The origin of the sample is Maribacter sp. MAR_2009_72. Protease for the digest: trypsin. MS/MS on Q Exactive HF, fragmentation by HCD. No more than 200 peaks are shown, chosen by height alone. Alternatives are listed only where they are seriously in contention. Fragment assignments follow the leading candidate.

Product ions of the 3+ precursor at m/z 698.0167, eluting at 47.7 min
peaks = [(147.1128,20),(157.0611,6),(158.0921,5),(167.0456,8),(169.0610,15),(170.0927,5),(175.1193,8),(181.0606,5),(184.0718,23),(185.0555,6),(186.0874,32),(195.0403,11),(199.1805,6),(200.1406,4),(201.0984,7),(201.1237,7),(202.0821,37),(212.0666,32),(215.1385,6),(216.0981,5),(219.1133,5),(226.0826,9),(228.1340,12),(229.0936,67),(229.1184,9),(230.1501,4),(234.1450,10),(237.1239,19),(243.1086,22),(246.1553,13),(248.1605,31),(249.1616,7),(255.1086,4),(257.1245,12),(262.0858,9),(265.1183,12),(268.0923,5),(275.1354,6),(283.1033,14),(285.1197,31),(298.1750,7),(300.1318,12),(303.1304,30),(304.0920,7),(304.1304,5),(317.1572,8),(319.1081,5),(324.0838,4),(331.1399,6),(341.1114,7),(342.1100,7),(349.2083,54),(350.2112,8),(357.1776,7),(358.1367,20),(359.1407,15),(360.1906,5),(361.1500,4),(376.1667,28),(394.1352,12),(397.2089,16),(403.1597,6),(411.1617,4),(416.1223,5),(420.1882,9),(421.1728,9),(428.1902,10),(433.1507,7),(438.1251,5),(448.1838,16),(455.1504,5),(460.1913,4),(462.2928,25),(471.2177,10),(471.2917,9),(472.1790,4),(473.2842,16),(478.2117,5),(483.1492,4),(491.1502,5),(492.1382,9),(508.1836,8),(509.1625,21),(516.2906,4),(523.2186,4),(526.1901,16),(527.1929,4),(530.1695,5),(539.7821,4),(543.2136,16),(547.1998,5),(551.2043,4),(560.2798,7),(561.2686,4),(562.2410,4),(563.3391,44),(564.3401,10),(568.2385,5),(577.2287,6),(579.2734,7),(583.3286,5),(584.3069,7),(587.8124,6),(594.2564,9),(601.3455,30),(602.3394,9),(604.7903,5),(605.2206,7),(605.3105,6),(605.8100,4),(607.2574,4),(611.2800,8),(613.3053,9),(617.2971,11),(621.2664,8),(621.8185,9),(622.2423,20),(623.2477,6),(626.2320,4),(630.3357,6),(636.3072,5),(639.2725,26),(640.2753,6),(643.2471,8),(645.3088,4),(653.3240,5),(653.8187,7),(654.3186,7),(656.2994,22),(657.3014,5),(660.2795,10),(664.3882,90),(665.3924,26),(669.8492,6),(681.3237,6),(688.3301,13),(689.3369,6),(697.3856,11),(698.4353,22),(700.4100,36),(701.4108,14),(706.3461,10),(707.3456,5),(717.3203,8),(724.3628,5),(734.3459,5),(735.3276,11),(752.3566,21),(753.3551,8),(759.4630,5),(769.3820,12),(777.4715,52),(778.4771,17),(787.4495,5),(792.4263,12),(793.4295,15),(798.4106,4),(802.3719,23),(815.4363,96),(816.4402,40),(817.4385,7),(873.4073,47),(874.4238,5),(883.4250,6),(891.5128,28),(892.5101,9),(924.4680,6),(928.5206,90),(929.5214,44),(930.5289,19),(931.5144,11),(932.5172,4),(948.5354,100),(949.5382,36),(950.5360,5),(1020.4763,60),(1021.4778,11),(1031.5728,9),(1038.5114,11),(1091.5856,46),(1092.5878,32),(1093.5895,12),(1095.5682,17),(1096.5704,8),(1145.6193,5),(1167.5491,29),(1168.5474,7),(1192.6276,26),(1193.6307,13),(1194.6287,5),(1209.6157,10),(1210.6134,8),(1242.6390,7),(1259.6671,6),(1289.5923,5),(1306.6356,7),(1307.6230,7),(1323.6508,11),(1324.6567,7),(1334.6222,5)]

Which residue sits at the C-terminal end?
Lysine [K].

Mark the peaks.
y1 at 147.1128; y2 at 248.1605; y3 at 349.2083; y4 at 462.2928; y5 at 563.3391; y6 at 664.3882; y7 at 777.4715; y8 at 891.5128; y9 at 948.5354; y10 at 1095.5682; y11 at 1209.6157; y11^2 at 605.3105; y12 at 1323.6508; b2 at 186.0874; b3 at 300.1318; b4 at 428.1902; b5 at 543.2136; b6 at 656.2994; b7 at 769.3820; b8 at 883.4250; y2-H2O at 230.1501; y7-H2O at 759.4630; y9-NH3 at 931.5144; y10-CH4SO at 1031.5728; y11-CH4SO at 1145.6193; y12-CH4SO at 1259.6671; y12-NH3 at 1306.6356; y12-H2O^2 at 653.3240; y12-NH3^2 at 653.8187; b2-NH3 at 169.0610; b3-NH3 at 283.1033; b4-NH3 at 411.1617; b5-NH3 at 526.1901; b6-NH3 at 639.2725; b7-NH3 at 752.3566; a2 at 158.0921; NM[+15.9949]G internal at 319.1081; QDL internal at 357.1776; NQD internal at 358.1367; NNM[+15.9949]G internal at 433.1507; NQDL internal at 471.2177; NNQD internal at 472.1790; y2 13C at 249.1616; y3 13C at 350.2112; b5-NH3 13C at 527.1929; y5 13C at 564.3401; y11^2 13C at 605.8100; b6-NH3 13C at 640.2753; y12-NH3^2 13C at 654.3186; b6 13C at 657.3014; y6 13C at 665.3924; b7-NH3 13C at 753.3551; y7 13C at 778.4771; y8 13C at 892.5101; y9-NH3 13C at 932.5172; y9 13C at 949.5382; y9 13C2 at 950.5360; y10 13C at 1096.5704; y11 13C at 1210.6134; y12 13C at 1324.6567

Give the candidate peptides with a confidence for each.
  ANNQDLINNM[+15.9949]GNLTTLTTK	very high
Further peaks fit a co-eluting peptide: SNTYLDVQNIAR, 2+, precursor 697.36. Ions: y1 at 175.1193; b2 at 202.0821; y2 at 246.1553; b3 at 303.1304; y4 at 473.2842; b5 at 579.2734; y5 at 601.3455; y6 at 700.4100; y7 at 815.4363; y8 at 928.5206; y9 at 1091.5856; y10 at 1192.6276